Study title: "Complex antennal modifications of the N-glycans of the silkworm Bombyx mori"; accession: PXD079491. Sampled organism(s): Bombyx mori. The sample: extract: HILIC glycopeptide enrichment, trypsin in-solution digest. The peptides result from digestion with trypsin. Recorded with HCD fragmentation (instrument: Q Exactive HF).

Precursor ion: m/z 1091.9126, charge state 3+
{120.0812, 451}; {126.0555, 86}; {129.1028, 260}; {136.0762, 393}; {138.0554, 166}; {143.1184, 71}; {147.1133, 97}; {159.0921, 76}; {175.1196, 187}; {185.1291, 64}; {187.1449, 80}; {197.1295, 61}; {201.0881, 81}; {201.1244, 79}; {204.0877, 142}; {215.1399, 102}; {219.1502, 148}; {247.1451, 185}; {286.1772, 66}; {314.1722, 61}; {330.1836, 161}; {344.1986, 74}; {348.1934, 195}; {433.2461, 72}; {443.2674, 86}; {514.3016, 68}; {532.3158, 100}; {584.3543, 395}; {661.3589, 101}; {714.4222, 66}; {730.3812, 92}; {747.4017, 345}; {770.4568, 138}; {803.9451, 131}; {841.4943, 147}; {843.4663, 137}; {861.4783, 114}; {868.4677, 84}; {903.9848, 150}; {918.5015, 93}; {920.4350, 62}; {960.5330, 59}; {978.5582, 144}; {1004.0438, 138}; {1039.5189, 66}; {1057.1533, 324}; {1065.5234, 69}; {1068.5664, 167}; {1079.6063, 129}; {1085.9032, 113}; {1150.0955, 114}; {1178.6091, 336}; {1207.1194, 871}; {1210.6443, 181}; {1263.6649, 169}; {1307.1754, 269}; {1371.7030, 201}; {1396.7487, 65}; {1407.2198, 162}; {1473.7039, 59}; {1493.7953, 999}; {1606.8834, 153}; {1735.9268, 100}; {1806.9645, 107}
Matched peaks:
  175.1196 y1 +R
  584.3543 y5
  770.4568 y7 +SV
  841.4943 y8 +A
  978.5582 y9 +H
  1079.6063 y10 +T
  1210.6443 y11 +M
  1396.7487 y13 +SV
  1493.7953 y14 +P
  747.4017 y14²⁺
  1606.8834 y15 +L
  803.9451 y15²⁺
  1735.9268 y16 +E
  868.4677 y16²⁺
  1806.9645 y17 +A
  903.9848 y17²⁺
  960.5330 y18²⁺ +L
  1004.0438 y19²⁺ +S
  1068.5664 y20²⁺ +E
  1150.0955 y21²⁺ +Y
  1178.6091 y22²⁺ +G
  1207.1194 y23²⁺ +G
  1263.6649 y24²⁺ +L
  1307.1754 y25²⁺ +S
  1371.7030 y26²⁺ +E
  1407.2198 y27²⁺ +A
  247.1451 b2 +VF
  348.1934 b3 +T
  532.3158 b5 +LA
  661.3589 b6 +E
  861.4783 b8 +SL
  918.5015 b9 +G
  330.1836 b3-H2O
  443.2674 b4-H2O
  514.3016 b5-H2O
  730.3812 b7-H2O
  843.4663 b8-H2O
  219.1502 a2
  1085.9032 p-H2O³⁺
  185.1291 internal LA
  187.1449 internal TL-CO
  197.1295 internal VP
  201.0881 internal AE
  201.1244 internal SL
  215.1399 internal TL
  286.1772 internal TLA
  314.1722 internal LAE
  433.2461 internal FTLA
  120.0812 immonium F
  136.0762 immonium Y
Interpretation: VFTLAESLGGYESLAELPSVMTHASVPALQR (confidence 99%)
Modifications: none | Chemical formula: C146H233N37O46S | Theoretical neutral mass: 3272.6751 Da | Backbone bonds with an ion: 24 of 30 | Protein: cystathionine gamma-lyase (692801, Q2F6B7) | Protein positions: 329-359 | Precursor neutral mass: 3272.716 Da | Residues whose order the peaks leave open: V1-F2, S19-V20, S25-V26, P27-Q30